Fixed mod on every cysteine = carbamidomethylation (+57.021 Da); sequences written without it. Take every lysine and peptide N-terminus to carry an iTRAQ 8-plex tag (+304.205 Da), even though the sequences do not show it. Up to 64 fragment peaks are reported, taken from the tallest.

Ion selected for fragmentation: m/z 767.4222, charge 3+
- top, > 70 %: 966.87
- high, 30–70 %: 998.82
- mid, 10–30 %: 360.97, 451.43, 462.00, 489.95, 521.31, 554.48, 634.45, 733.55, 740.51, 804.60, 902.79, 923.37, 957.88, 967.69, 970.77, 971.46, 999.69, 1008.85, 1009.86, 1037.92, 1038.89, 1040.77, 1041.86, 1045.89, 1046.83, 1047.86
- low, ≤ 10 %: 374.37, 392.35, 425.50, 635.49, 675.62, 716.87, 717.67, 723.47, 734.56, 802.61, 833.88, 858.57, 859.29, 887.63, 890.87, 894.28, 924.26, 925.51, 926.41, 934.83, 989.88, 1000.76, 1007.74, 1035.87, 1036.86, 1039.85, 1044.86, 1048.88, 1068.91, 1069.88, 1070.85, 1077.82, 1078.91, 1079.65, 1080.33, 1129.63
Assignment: SELVAM(+15.99)LEEEELRK (prob. 0.99)
Error: -4.6 ppm | Explained intensity: 18% | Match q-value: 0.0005 | Protein match: ADP-ribosylation factor-like protein 1 (Arl1, P61212) | Position in protein: 105-118 | Residues the ladder does not order: L7-E8, L12-R13
Assignments: 360.97 y_3^2, 392.35 b_1, 425.50 y_4^2, 451.43 y_1, 489.95 y_5^2, 521.31 b_2, 554.48 y_6^2, 634.45 b_3, 635.49 b_3 isotope, 675.62 y_8^2, 733.55 b_4, 734.56 b_4 isotope, 804.60 b_5

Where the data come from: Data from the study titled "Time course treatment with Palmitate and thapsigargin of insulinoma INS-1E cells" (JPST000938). The sample analysed here came from Rattus rattus. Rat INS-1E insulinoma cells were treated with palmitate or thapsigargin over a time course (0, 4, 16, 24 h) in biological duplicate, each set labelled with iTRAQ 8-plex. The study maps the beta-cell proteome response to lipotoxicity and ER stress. Sample details: material: INS-1E insulinoma cells; strain: INS-1E. Digestion: trypsin. Mass spectrometer LTQ Orbitrap Velos, fragmentation CID. The fragment scans are low resolution (about ±0.5 m/z).